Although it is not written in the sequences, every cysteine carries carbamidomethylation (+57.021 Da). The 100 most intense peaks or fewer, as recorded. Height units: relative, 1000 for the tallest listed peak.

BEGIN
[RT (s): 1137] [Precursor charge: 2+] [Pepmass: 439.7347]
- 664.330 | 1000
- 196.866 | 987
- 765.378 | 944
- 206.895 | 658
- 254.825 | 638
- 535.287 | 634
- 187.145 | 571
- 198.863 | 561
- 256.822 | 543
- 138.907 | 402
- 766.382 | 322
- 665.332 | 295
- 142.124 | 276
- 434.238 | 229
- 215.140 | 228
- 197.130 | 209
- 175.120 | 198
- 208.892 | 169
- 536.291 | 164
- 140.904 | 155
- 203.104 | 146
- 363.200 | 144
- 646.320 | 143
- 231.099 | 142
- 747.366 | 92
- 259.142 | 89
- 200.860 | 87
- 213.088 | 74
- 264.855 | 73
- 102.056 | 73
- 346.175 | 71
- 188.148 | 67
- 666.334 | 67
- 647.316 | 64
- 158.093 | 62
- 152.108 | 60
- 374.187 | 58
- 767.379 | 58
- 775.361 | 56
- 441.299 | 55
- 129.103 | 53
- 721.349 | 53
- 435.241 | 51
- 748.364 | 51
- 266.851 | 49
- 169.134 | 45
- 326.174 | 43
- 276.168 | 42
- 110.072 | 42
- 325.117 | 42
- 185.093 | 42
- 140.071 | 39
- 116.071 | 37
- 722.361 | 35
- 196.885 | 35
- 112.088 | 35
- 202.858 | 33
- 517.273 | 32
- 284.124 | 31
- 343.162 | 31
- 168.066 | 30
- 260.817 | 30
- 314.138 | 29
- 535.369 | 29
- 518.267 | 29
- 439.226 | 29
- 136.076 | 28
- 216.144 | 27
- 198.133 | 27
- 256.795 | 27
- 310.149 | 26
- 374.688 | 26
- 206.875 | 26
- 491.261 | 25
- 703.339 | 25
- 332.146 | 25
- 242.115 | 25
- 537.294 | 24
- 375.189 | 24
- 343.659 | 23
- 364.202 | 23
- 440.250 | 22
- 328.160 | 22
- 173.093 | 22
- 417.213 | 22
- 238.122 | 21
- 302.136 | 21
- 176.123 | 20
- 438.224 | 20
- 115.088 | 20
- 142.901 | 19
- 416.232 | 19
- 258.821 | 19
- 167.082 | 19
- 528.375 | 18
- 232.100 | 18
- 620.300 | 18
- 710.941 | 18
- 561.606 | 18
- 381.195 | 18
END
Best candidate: ITETASTR (confident)
PTMs: none
Molecular formula: C35H63N11O15
Calculated mass: 877.4505 Da
Mass error: +4.9 ppm
Intensity explained: 53%
Cleavages seen: 7 of 7
Organism: Candida albicans
Precursor neutral mass: 877.455 Da
Residues the ladder does not order: none
Ions assigned: 102.056 immonium E, 112.088 immonium R-NH3, 158.093 y1-NH3, 173.093 int TA, 175.120 y1, 176.123 y1 M+1, 187.145 a2, 188.148 a2 M+1, 197.130 b2-H2O, 198.133 b2-H2O M+1, 203.104 int TE-CO, 213.088 int TE-H2O, 215.140 b2, 216.144 b2 M+1, 231.099 int TE, 232.100 int TE M+1, 259.142 y2-NH3, 276.168 y2, 284.124 int ETA-H2O, 302.136 int ETA, 314.138 int TET-H2O, 326.174 b3-H2O, 332.146 int TET, 346.175 y3-NH3, 363.200 y3, 364.202 y3 M+1, 374.187 y7-H2O++, 374.688 y7-H2O++ M+1, 375.189 y7-H2O++ M+2, 416.232 y4-H2O, 417.213 y4-NH3, 434.238 y4, 435.241 y4 M+1, 517.273 y5-H2O, 535.287 y5, 536.291 y5 M+1, 537.294 y5 M+2, 646.320 y6-H2O, 664.330 y6, 665.332 y6 M+1, 666.334 y6 M+2, 747.366 y7-H2O, 748.364 y7-H2O M+1, 765.378 y7, 766.382 y7 M+1, 767.379 y7 M+2

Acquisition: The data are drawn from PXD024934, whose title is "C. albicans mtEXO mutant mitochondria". The origin of the sample is Candida albicans. The study examines how loss of the main mitochondrial RNA-degrading complex (mtEXO) changes the mitochondrial proteome of Candida albicans. Proteins from mitochondria isolated from mutant and control strains were compared by LC-MS/MS. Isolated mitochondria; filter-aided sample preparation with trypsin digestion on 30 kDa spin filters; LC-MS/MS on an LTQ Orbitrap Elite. Sample conditions: material: isolated mitochondria; extract: FASP trypsin digest. Proteolysis was carried out with trypsin. The measurements used LTQ Orbitrap Elite as the mass spectrometer and HCD for fragmentation.